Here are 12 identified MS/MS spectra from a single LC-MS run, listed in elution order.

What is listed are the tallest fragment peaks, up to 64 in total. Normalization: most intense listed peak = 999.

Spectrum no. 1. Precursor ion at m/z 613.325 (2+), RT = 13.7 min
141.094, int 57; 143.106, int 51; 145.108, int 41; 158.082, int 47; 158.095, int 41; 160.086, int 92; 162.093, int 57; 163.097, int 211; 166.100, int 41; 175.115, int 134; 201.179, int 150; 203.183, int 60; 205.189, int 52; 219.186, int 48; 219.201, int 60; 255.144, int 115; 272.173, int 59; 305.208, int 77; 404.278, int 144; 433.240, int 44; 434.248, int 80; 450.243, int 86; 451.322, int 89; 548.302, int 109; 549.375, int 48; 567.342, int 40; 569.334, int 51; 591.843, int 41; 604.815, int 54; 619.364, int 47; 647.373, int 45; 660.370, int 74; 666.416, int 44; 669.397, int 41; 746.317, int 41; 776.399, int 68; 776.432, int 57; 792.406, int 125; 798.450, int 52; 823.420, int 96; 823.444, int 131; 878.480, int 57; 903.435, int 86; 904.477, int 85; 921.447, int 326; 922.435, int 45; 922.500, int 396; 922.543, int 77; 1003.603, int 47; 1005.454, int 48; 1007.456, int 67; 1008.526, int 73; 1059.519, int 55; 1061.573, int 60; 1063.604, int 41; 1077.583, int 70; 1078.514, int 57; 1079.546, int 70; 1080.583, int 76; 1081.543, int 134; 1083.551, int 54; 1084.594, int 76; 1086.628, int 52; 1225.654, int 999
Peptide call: [+304.2054]-ENVEQFR
Match confidence: fairly confident, 90%
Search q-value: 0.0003
Identified fragments: y3 = 450.243, y6 = 792.406, b1 = 434.248, b2 = 548.302, b3 = 647.373, b4 = 776.399, b5 = 904.477, y1-NH3 = 158.095, a3 = 619.364, parent-NH3^2+ = 604.815, parent = 1225.654

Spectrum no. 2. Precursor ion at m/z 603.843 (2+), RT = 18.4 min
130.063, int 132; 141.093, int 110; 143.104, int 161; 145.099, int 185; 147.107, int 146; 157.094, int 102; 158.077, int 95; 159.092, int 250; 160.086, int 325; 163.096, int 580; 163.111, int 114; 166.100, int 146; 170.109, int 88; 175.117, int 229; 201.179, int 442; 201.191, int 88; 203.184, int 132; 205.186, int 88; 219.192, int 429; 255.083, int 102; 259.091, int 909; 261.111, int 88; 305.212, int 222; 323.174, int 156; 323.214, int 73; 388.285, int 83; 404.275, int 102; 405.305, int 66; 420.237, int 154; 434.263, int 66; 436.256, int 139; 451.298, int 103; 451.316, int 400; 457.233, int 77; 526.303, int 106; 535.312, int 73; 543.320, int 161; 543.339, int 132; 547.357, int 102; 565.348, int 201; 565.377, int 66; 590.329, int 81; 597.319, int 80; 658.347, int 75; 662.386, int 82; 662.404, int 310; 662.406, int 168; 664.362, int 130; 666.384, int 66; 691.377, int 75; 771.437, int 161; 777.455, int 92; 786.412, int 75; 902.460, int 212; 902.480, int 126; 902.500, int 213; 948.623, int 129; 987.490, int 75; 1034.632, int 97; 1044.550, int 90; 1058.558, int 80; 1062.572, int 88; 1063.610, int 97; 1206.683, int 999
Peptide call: [+304.2054]-MVEPSALR
Match confidence: fairly confident, 90%
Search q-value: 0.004
Identified fragments: y1 = 175.117, y5 = 543.320, y7 = 771.437, b1 = 436.256, b2 = 535.312, b3 = 664.362, y5-NH3 = 526.303, whole tag = 305.212

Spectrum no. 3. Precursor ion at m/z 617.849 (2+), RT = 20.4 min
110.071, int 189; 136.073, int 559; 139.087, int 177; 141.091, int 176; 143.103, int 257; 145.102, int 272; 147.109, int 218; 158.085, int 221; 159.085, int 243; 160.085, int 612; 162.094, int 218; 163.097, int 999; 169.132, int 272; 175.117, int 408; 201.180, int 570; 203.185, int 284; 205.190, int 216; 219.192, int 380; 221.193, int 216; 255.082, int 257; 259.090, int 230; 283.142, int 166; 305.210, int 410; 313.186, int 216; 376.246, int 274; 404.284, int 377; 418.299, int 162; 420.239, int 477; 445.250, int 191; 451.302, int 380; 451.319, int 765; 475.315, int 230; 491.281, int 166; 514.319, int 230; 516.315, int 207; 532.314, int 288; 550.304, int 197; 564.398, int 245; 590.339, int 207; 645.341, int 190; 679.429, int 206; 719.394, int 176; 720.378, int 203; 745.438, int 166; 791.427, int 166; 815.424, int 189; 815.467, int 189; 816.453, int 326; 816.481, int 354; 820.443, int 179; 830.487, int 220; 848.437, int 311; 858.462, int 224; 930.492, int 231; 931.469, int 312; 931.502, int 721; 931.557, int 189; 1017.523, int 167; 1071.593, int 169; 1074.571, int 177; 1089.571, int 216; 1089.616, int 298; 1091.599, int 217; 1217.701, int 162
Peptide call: [+304.2054]-DAVEEIVR
Match confidence: fairly confident, 90%
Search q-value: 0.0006
Identified fragments: y1 = 175.117, y4 = 516.315, y7 = 815.467, b1 = 420.239, b2 = 491.281, b3 = 590.339, b4 = 719.394, b5 = 848.437, a5 = 820.443

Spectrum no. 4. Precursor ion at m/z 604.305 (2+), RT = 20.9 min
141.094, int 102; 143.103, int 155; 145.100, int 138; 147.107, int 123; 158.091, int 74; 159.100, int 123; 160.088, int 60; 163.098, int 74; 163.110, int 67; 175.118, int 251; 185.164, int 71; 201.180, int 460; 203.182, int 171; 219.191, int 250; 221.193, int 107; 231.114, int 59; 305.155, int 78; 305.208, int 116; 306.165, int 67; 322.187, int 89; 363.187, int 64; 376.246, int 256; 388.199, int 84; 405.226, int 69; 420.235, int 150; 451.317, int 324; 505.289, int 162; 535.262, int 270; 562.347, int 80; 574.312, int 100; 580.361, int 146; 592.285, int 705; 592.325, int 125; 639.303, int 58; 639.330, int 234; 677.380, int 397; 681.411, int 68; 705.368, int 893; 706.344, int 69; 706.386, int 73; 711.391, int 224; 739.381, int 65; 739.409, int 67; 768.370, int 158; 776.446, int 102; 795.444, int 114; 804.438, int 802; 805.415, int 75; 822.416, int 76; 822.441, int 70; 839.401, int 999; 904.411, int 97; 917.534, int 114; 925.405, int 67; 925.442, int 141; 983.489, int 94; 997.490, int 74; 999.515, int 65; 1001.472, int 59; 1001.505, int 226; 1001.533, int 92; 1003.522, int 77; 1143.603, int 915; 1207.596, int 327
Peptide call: [+304.2054]-AESFM[+15.9949]FR
Match confidence: fairly confident, 90%
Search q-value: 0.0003
Identified fragments: y1 = 175.118, y2 = 322.187, b1 = 376.246, b2 = 505.289, b3 = 592.325, b4 = 739.381, y1-NH3 = 158.091, y2-NH3 = 305.155, b3-H2O = 574.312, a4 = 711.391, parent = 1207.596, whole tag = 305.208
Probable co-eluting peptide: [+304.2054]-DDGIVIVNTEK[+304.2054], charge 3, m/z 604.35; its peaks: y1 = 451.317, b2 = 535.262, y2 = 580.361, b3 = 592.285, b4 = 705.368, y4 = 795.444, b5 = 804.438

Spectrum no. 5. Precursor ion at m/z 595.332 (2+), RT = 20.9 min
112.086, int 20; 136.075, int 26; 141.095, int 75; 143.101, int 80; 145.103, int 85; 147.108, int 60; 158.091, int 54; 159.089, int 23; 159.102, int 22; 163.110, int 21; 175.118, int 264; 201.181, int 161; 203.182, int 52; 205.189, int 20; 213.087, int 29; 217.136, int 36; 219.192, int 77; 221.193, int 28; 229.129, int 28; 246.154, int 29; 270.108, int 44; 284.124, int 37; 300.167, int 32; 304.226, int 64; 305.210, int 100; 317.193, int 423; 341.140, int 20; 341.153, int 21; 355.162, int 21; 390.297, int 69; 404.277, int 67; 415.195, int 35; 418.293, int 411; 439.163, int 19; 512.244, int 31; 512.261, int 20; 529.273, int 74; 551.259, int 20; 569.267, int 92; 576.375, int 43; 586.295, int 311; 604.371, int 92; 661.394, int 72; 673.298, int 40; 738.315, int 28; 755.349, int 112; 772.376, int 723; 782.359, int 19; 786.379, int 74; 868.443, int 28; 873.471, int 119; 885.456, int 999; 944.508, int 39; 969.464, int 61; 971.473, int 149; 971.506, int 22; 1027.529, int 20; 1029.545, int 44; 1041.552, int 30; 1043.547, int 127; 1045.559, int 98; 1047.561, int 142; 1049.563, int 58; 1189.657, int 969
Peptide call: [+304.2054]-LWGPDAAR
Match confidence: confident, 99%
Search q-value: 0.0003
Identified fragments: y1 = 175.118, y2 = 246.154, y3 = 317.193, y5 = 529.273, y6 = 586.295, y7 = 772.376, b1 = 418.293, b2 = 604.371, b3 = 661.394, b5 = 873.471, b6 = 944.508, y1-NH3 = 158.091, y2-NH3 = 229.129, y3-NH3 = 300.167, y4-NH3 = 415.195, y5-NH3 = 512.244, y6-NH3 = 569.267, y7-NH3 = 755.349, a1 = 390.297, a2 = 576.375, parent = 1189.657, internal PD = 213.087, internal GPD = 270.108, internal PDA = 284.124, internal GPDA = 341.140, internal PDAA = 355.162, immonium R-NH3 = 112.086, immonium W = 159.089, whole tag = 305.210

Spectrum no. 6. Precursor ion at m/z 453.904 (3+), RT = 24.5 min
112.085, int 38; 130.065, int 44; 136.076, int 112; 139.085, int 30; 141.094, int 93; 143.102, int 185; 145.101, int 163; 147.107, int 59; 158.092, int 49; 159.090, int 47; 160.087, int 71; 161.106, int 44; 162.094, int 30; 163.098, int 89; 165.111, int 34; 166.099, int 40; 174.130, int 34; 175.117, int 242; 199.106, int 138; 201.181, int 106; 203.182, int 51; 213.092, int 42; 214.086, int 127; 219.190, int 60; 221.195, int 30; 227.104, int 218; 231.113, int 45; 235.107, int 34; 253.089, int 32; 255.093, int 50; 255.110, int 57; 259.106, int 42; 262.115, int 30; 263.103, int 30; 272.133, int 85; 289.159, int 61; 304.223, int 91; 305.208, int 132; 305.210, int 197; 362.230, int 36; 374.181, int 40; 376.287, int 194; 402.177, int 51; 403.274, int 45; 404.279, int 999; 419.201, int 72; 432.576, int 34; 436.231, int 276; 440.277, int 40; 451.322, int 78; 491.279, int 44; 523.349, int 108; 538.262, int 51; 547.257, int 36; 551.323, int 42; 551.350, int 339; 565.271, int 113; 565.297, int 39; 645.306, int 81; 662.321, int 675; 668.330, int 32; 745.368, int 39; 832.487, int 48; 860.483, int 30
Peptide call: [+304.2054]-VFM[+15.9949]PEFNR
Match confidence: confident, 99%
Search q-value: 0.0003
Identified fragments: y1 = 175.117, y2 = 289.159, y3 = 436.231, y4 = 565.271, y5 = 662.321, b1 = 404.279, b2 = 551.350, y1-NH3 = 158.092, y2-NH3 = 272.133, y3-NH3 = 419.201, y4-H2O = 547.257, y5-NH3 = 645.306, b5-CH4SO = 860.483, a1 = 376.287, a2 = 523.349, internal FN = 262.115, immonium R-NH3 = 112.085, whole tag = 305.210

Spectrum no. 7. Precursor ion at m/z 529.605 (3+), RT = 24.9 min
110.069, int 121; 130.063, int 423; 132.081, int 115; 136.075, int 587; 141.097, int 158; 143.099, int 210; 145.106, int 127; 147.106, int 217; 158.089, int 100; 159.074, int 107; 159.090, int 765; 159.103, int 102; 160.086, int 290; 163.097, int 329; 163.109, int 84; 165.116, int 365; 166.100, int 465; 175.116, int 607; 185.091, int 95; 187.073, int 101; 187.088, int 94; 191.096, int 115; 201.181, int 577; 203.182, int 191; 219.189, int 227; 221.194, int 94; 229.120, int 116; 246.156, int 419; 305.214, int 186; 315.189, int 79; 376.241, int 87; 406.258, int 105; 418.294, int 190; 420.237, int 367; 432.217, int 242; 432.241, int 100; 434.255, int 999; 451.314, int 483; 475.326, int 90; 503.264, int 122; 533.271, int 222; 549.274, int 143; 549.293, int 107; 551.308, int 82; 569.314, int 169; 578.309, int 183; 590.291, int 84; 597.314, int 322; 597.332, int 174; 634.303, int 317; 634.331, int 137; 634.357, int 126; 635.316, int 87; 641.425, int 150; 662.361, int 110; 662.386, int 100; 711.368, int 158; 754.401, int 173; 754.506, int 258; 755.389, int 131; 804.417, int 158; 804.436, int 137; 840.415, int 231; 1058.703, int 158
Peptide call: [+304.2054]-EYWGLTTGEAR
Match confidence: confident, 99%
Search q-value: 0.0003
Identified fragments: y1 = 175.116, y2 = 246.156, y4 = 432.217, y5 = 533.271, y6 = 634.303, y8 = 804.417, b1 = 434.255, b2 = 597.314, b4 = 840.415, y1-NH3 = 158.089, a1 = 406.258, a2 = 569.314, a3 = 755.389, immonium Y = 136.075, immonium W = 159.090, whole tag = 305.214

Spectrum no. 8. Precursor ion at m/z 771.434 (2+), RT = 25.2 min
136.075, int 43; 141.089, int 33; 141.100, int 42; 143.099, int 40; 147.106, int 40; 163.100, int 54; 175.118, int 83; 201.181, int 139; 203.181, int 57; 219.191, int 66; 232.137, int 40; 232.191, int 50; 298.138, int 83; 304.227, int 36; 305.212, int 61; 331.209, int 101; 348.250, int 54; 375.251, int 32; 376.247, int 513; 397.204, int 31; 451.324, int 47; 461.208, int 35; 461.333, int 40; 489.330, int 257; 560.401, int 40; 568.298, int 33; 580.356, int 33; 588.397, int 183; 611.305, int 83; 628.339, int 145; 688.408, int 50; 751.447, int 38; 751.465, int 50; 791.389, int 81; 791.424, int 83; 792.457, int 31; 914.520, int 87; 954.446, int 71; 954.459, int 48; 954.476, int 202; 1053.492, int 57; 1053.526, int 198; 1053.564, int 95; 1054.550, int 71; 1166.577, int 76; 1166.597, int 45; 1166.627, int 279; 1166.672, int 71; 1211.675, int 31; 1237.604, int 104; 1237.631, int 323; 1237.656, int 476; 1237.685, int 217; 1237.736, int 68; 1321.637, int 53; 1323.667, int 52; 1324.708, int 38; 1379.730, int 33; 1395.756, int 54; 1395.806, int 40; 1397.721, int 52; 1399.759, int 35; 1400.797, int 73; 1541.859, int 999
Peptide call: [+304.2054]-AIVYYPAEVGR
Match confidence: confident, 99%
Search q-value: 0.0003
Identified fragments: y1 = 175.118, y2 = 232.137, y3 = 331.209, y6 = 628.339, y7 = 791.389, y8 = 954.476, y9 = 1053.526, y10 = 1166.627, b1 = 376.247, b2 = 489.330, b3 = 588.397, b4 = 751.465, b5 = 914.520, b8 = 1211.675, y6-NH3 = 611.305, a1 = 348.250, a2 = 461.333, a3 = 560.401, parent = 1541.859, internal PAE = 298.138, internal PAEV = 397.204, immonium Y = 136.075, whole tag = 305.212

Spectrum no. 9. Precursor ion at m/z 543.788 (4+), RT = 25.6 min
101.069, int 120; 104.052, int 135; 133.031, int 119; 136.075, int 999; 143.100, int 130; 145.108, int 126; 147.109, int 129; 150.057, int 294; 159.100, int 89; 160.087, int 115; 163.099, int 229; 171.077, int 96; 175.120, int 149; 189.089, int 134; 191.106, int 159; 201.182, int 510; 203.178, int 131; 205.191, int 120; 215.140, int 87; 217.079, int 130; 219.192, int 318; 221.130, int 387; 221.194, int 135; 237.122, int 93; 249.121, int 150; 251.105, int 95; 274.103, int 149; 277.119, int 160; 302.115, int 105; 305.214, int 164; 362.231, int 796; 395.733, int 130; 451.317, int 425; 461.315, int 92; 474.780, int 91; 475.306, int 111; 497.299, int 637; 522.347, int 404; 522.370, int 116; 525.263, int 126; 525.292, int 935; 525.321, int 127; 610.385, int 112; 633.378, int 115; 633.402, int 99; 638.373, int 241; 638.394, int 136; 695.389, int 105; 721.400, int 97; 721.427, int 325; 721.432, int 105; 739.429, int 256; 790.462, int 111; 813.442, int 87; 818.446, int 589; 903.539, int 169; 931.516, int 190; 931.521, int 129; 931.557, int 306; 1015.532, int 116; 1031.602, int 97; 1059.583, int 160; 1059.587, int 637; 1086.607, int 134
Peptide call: [+304.2054]-GYITFEAGDTYQAK[+304.2054]
Match confidence: confident, 99%
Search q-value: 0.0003
Identified fragments: y1 = 451.317, y2 = 522.347, b1 = 362.231, b2 = 525.292, b3 = 638.373, b4 = 739.429, b6 = 1015.532, y3-NH3 = 633.378, b4-H2O = 721.427, a2 = 497.299, a3 = 610.385, internal GDT = 274.103, internal YITF = 525.263, immonium Q = 101.069, immonium Y = 136.075

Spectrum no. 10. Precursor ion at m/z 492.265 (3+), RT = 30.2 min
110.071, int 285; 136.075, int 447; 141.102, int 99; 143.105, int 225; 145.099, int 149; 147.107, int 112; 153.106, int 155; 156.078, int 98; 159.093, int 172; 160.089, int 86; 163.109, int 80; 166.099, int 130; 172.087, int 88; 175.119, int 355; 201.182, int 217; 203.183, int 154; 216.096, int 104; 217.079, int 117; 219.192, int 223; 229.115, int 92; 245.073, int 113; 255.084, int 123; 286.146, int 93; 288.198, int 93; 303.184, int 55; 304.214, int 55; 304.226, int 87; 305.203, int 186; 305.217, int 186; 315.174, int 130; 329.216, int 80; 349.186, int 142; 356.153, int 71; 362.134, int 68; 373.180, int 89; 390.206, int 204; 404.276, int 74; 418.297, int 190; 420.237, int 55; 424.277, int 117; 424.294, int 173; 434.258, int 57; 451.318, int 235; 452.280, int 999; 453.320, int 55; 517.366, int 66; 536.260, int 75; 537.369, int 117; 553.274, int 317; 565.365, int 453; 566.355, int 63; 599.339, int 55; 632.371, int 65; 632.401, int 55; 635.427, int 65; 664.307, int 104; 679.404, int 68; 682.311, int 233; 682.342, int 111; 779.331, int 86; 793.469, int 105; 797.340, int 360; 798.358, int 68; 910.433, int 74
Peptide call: [+304.2054]-FLLDEYSQR
Match confidence: confident, 99%
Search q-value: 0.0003
Identified fragments: y1 = 175.119, y3 = 390.206, y4 = 553.274, y5 = 682.311, y6 = 797.340, y7 = 910.433, b1 = 452.280, b2 = 565.365, b4 = 793.469, y2-NH3 = 286.146, y3-NH3 = 373.180, y5-H2O = 664.307, y6-H2O = 779.331, a1 = 424.294, a2 = 537.369, internal SQ = 216.096, immonium Y = 136.075

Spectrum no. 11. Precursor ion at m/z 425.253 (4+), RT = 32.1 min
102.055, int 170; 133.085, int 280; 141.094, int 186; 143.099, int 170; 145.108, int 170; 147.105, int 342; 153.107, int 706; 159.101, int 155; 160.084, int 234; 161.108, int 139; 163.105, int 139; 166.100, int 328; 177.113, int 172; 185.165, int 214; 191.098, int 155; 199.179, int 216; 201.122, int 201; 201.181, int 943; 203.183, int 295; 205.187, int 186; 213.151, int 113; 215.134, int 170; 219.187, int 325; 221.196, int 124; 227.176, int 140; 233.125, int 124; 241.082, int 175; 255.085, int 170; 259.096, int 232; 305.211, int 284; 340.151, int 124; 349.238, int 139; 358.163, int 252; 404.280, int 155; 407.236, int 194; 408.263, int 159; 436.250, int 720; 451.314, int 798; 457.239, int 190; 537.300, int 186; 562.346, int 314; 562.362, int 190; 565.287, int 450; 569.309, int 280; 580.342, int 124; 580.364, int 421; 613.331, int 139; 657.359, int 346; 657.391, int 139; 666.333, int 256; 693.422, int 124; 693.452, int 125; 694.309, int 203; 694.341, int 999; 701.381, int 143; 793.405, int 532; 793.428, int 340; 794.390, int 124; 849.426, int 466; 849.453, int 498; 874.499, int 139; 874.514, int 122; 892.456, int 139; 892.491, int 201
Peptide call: [+304.2054]-MEEVVILEK[+304.2054]
Match confidence: confident, 99%
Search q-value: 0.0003
Identified fragments: y1 = 451.314, y2 = 580.364, y3 = 693.452, b1 = 436.250, b2 = 565.287, b3 = 694.341, b4 = 793.405, b5 = 892.491, y2-H2O = 562.346, a1 = 408.263, a2 = 537.300, a3 = 666.333, internal EEV-H2O = 340.151, internal EEV = 358.163, immonium E = 102.055, whole tag = 305.211

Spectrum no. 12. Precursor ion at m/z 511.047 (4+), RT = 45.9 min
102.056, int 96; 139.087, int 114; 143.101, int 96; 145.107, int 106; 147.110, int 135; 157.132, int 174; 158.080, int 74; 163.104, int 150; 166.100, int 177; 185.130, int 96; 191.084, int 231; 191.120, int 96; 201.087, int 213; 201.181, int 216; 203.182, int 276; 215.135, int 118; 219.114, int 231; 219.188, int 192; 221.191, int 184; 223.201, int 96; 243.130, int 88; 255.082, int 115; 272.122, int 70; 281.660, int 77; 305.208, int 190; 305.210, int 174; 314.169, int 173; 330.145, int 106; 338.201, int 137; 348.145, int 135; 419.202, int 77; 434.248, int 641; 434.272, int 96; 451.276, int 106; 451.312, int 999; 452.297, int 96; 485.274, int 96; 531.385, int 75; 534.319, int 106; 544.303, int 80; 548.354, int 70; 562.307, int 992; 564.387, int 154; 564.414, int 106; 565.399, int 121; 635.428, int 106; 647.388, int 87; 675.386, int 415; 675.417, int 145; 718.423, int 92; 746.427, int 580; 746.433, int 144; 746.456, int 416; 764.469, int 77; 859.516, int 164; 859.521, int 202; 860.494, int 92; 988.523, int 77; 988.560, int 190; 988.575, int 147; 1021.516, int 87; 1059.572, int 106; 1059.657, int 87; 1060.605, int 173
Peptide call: [+304.2054]-EQLAIEAFAEALK[+304.2054]
Match confidence: confident, 99%
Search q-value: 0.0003
Identified fragments: y1 = 451.312, y2 = 564.387, y3 = 635.428, y4 = 764.469, b1 = 434.248, b2 = 562.307, b3 = 675.386, b4 = 746.433, b5 = 859.521, b6 = 988.560, b7 = 1059.572, y4-H2O = 746.456, b2-H2O = 544.303, a2 = 534.319, a3 = 647.388, internal AEA = 272.122, internal AIE = 314.169, whole tag = 305.208

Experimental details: Biological source: Thermococcus eurythermalis. Experimental condition: strain: A501; material: cells; medium: Thermococcales rich medium; genome: CP008887-CP008888. For digestion, trypsin was used. Spectra from TripleTOF 5600.